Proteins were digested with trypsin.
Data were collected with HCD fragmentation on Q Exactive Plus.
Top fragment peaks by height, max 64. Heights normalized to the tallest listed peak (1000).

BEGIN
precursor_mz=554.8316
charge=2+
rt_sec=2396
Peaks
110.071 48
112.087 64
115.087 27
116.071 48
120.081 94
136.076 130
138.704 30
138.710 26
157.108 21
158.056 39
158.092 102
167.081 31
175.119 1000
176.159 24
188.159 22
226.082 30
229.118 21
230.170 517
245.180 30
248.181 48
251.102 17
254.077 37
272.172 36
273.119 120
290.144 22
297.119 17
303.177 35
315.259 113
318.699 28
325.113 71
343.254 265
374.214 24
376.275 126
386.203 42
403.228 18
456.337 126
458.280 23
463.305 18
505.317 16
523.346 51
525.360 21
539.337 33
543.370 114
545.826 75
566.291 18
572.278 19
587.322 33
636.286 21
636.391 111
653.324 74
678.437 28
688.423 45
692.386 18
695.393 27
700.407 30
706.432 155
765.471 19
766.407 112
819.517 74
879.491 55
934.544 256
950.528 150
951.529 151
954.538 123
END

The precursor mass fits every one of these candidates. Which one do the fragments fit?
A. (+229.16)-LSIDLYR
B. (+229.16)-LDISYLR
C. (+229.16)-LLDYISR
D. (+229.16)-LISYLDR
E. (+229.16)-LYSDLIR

Choice D ((+229.16)-LISYLDR).

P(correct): 0.99
Annotation: 175.119 is y1, 290.144 is y2, 403.228 is y3, 566.291 is y4, 653.324 is y5, 766.407 is y6, 343.254 is b1, 456.337 is b2, 543.370 is b3, 706.432 is b4, 819.517 is b5, 934.544 is b6, 157.108 is y1-18, 158.092 is y1-17, 273.119 is y2-17, 386.203 is y3-17, 525.360 is b3-18, 688.423 is b4-18, 315.259 is a1, 678.437 is a4, 545.826 is parent-18^2, 229.118 is internal-LD, 251.102 is internal-SY, 112.087 is imm(R-17), 136.076 is imm(Y), 230.170 is cleaved tag